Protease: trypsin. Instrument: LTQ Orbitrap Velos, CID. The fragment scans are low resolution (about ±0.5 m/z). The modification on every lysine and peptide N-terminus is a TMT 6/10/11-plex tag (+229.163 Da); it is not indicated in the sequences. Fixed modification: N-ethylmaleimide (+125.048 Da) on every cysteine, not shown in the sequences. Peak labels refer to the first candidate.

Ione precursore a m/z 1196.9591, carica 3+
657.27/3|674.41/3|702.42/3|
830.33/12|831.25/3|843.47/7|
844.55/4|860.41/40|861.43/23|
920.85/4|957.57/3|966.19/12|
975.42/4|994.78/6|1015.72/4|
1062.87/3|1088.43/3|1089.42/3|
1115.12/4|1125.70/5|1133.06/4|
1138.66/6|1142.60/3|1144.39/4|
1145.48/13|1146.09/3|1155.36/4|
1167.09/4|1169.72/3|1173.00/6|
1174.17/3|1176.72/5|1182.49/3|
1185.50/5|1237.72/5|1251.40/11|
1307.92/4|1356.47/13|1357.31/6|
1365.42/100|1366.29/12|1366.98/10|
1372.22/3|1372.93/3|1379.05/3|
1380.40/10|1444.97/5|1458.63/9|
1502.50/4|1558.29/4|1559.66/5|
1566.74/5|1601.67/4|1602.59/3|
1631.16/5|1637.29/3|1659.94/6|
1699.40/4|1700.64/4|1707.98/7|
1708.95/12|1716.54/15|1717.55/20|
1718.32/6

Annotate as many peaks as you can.
y6 674.41
y8 860.41
y9 975.42
y10 1088.43
y16(2+) 994.78
y18(2+) 1173.00
y20(2+) 1380.40
y21(2+) 1444.97
b5 830.33
b9 1601.67
b12(2+) 966.19
b13(2+) 1015.72
b15(2+) 1251.40
b16(2+) 1307.92
b17(2+) 1365.42
b19(2+) 1458.63
b24(2+) 1707.98
b17-H2O(2+) 1356.47
b5 M+1 831.25
y8 M+1 861.43
b9 M+1 1602.59

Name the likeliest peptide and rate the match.
VENEEGKCEVTEVNKLDGEASINNR
ID confidence: 99%

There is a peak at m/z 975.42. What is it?
m/z 975.42 is labelled y9, which refers to the last 9 residues (DGEASINNR), charge 1+.